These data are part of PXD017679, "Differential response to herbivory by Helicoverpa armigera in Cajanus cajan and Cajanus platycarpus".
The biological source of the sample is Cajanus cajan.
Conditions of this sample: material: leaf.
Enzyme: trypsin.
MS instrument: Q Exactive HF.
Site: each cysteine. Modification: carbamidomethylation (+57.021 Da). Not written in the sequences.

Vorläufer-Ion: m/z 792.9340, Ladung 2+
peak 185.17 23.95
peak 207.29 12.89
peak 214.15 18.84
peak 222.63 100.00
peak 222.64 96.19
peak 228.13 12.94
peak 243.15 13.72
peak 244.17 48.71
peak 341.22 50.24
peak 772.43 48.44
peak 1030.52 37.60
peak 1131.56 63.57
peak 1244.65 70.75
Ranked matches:
1. IVQLTEEAQSNKPK 0.90
Modified residues: none
Calculated mass: 1583.8519 Da
Precursor error: +1.0 ppm
Intensity explained: 62%
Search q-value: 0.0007
Source protein: P-type ATPase A domain-containing protein (KK1_006680, A0A151U3W8)
Position in protein: 326-339
Measured neutral mass: 1583.853 Da
Interpreted peaks:
244.17,y2
772.43,y7
1030.52,y9
1131.56,y10
1244.65,y11
341.22,b3
185.17,a2
228.13,internal VQ
243.15,internal NK